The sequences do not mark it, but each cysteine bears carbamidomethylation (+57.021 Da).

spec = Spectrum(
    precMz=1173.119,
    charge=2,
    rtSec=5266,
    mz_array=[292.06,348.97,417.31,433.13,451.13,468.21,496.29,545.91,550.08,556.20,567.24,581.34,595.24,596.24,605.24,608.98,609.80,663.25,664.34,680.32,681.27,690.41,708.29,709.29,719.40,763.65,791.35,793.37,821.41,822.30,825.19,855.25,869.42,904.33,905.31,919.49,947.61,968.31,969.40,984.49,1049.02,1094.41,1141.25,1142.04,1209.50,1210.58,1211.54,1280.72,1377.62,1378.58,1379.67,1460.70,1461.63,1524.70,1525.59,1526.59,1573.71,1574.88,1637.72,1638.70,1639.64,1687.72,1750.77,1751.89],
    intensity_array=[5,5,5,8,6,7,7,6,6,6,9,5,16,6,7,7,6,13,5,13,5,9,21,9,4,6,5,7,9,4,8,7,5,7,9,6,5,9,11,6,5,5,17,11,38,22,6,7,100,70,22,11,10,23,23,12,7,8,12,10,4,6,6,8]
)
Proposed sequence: FGAGYVIIM[Oxidation]PAPEGTGVLAGGPVR
Estimated confidence: 90%
PTMs: oxidation on M9
Molecular formula: C107H169N27O30S
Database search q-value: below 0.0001
Protein: Small ribosomal subunit protein uS5 (rpsE, D6GQ55)
Order not shown by the fragments: F1-Y5, P12-L18, A19-R24
Peak assignments:
1377.62	y15
1378.58	y15 M+1
1209.50	y13
1525.59	y16 M+1
1524.70	y16
1210.58	y13 M+1
708.29	b7
595.24	b6
680.32	a7
1637.72	y17
1638.70	y17 M+1
567.24	a6
690.41	b7-H2O
709.29	b7 M+1
821.41	b8
968.31	b9
496.29	b5
793.37	a8
605.24	y13^2
1280.72	y14
556.20	y6
596.24	b6 M+1
1750.77	y18
1094.41	y12-H2O
822.30	b8 M+1

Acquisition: Taxon: Filifactor alocis. Sample details: material: cells; medium: fastidious anaerobe agar; time: 3 days; extract: tryptic digest (PreOmics iST). Peptides were generated by digestion with trypsin. Acquired on Orbitrap Fusion with HCD. Expect fragment mass errors of up to 0.5 m/z.